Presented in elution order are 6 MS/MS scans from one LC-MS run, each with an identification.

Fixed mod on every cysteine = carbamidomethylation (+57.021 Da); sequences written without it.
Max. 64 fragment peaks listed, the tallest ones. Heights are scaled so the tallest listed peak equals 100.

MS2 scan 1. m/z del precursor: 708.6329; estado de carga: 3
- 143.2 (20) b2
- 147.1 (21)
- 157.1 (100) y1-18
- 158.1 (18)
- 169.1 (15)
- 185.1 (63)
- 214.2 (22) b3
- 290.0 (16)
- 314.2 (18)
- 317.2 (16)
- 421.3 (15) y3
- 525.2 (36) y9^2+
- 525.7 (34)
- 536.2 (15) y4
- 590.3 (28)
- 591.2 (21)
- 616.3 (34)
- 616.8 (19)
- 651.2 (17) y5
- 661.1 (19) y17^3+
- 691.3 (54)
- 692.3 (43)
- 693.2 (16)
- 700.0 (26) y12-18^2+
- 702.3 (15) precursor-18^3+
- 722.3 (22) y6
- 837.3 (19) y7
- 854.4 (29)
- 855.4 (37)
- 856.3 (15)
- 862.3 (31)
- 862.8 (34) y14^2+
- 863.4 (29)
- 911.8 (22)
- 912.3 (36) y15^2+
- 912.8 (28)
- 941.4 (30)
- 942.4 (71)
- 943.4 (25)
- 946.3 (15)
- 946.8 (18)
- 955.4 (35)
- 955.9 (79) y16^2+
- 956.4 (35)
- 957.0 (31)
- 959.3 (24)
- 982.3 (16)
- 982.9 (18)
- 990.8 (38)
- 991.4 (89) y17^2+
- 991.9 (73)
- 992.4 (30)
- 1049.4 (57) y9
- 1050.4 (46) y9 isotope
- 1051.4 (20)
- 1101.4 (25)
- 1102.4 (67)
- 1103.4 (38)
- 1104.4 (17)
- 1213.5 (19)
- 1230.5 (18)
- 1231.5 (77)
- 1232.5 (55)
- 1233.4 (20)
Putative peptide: AAASVM[Oxidation]CHTEPDDADDFVR isolated at M+1
Conf.: 99%
Alternatives: none close
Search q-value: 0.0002 | Protein: Testis-expressed protein 30 (Tex30, Q3TUU5)

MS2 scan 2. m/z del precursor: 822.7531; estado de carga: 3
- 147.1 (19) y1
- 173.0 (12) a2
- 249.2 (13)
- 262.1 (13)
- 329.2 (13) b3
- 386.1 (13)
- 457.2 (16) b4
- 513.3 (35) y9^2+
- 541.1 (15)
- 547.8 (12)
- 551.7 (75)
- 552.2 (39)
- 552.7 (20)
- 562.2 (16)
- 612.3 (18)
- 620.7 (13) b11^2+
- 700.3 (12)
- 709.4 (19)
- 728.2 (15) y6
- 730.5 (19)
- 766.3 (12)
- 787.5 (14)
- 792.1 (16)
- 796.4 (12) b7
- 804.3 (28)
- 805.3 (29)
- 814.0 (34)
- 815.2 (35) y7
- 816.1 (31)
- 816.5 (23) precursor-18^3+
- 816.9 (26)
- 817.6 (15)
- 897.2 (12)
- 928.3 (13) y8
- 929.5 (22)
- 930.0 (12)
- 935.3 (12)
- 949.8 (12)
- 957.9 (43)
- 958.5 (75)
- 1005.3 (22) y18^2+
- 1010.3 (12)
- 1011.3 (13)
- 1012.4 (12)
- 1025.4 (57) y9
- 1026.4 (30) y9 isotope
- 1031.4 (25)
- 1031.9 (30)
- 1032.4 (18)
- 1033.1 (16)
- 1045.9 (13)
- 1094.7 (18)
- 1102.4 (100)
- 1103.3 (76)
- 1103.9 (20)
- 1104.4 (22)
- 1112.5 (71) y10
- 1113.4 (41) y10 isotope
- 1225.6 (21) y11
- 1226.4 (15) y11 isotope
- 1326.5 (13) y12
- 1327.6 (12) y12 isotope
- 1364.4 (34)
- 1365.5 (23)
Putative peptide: SLKQPLEQSQTISPLSSYEDSK isolated at M+1
Conf.: 99%
Alternatives: none close
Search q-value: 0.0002

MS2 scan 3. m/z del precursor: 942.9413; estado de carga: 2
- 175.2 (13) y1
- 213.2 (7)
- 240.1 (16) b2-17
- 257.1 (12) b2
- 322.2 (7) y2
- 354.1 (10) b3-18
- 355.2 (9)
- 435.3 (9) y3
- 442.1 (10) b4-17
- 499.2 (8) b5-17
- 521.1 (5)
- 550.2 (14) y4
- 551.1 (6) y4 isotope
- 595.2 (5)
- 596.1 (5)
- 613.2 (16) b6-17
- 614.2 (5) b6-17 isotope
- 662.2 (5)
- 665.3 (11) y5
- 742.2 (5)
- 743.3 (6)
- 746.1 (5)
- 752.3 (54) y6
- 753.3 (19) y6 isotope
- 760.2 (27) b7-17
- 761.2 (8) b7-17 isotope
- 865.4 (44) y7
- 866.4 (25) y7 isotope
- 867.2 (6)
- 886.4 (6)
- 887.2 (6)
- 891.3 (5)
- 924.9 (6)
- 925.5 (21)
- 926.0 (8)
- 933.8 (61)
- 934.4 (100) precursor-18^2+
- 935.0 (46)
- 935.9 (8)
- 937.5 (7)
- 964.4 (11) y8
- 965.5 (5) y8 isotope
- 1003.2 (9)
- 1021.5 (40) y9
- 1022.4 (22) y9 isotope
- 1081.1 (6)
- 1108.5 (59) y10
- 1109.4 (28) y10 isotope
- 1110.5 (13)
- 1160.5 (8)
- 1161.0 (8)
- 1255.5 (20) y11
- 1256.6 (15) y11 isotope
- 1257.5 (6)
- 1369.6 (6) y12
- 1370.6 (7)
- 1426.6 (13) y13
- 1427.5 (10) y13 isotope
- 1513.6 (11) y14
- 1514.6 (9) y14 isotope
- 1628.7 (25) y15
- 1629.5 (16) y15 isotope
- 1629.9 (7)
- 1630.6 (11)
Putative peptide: QQN[Deamidated]SGNFSGVISDDLFR
Conf.: 98%
Alternatives: none close
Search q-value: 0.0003 | Protein: Cholesterol side-chain cleavage enzyme, mitochondrial (Cyp11a1, Q9QZ82)

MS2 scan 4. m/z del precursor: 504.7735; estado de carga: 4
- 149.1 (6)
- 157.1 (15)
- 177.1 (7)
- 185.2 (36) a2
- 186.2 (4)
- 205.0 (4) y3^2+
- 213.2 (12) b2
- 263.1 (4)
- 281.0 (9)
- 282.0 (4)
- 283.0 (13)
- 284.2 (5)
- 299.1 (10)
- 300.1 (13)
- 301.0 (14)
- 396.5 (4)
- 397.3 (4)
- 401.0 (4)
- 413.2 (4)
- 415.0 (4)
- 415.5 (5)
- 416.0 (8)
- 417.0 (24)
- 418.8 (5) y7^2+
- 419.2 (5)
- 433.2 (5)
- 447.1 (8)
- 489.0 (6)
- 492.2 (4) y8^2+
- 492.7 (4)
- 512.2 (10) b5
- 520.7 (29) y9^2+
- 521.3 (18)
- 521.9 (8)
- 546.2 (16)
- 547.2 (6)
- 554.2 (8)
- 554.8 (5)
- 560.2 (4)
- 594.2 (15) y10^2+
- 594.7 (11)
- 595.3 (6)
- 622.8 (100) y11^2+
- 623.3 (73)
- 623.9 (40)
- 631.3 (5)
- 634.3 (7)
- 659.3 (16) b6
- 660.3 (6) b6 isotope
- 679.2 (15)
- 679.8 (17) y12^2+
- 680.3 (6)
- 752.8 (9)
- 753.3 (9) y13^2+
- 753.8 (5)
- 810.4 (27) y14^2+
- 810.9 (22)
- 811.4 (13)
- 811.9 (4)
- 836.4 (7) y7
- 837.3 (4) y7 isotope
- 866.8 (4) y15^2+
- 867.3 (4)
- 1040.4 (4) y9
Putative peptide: VIALDFLGFGFSDKPRPH
Conf.: 99%
Alternatives: none close
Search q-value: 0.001 | Protein: Mesoderm-specific transcript protein (Mest, Q07646)

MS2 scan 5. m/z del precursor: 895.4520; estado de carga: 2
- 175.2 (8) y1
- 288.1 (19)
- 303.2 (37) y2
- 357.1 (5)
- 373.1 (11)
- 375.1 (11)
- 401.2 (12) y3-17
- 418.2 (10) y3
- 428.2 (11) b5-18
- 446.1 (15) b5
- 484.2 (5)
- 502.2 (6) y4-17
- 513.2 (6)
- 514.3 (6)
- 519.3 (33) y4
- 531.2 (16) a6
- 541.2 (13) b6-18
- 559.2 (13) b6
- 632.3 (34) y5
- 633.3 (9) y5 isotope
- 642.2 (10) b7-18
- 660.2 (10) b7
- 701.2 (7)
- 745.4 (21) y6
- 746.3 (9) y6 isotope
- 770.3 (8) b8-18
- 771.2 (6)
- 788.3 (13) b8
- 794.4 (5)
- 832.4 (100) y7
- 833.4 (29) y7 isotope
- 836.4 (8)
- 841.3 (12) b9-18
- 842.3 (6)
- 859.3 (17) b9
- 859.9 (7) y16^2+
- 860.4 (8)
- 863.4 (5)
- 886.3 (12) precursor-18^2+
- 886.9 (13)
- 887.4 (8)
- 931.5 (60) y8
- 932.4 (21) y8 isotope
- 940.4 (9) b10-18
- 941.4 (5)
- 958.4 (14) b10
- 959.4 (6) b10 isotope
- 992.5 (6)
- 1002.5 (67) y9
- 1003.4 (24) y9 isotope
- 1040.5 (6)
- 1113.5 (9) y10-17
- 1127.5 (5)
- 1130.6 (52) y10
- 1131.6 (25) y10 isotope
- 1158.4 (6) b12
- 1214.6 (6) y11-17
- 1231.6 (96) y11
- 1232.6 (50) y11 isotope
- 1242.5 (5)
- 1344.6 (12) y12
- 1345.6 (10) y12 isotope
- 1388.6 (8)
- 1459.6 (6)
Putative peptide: ASN[Deamidated]GDITQAVSLLTDQR
Conf.: 95%
Alternatives: none close
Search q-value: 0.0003 | Protein: Ubiquitin carboxyl-terminal hydrolase 28 (Usp28, Q5I043)

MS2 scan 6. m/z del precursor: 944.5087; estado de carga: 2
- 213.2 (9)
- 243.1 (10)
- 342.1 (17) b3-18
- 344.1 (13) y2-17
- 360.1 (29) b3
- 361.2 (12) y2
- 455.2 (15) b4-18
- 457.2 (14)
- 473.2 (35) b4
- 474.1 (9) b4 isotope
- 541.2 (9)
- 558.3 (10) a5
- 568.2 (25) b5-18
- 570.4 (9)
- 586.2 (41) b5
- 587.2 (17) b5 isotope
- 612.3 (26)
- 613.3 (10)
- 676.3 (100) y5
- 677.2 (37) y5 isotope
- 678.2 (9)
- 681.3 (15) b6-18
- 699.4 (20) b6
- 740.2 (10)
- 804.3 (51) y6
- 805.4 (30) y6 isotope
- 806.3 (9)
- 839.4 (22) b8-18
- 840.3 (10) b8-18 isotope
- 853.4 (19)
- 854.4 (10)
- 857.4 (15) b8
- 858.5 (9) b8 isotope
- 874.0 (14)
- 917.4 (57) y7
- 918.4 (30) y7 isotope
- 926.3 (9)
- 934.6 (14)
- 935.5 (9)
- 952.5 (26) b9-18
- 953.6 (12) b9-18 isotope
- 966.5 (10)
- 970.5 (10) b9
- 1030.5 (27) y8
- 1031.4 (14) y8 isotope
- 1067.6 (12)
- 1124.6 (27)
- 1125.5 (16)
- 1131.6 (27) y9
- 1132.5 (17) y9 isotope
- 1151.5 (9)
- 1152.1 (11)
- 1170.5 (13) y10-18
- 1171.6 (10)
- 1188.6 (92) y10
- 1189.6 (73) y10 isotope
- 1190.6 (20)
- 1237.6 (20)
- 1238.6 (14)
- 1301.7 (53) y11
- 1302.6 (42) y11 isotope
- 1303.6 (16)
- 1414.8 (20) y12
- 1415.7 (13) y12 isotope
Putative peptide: ETELLLGTLLQPAM[Oxidation]WR isolated at M+1
Conf.: 95%
Alternatives: none close
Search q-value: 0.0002 | Protein: Undifferentiated embryonic cell transcription factor 1 (Utf1, Q6J1H4)

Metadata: This one is from Mus musculus. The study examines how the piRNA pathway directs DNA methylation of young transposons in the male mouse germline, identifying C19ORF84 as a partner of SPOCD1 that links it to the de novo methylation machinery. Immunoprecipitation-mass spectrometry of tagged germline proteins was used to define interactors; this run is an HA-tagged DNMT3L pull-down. Digestion: trypsin. Tandem mass spectra were obtained on Orbitrap Fusion Lumos by means of HCD fragmentation. The fragment scans are low resolution (about ±0.5 m/z).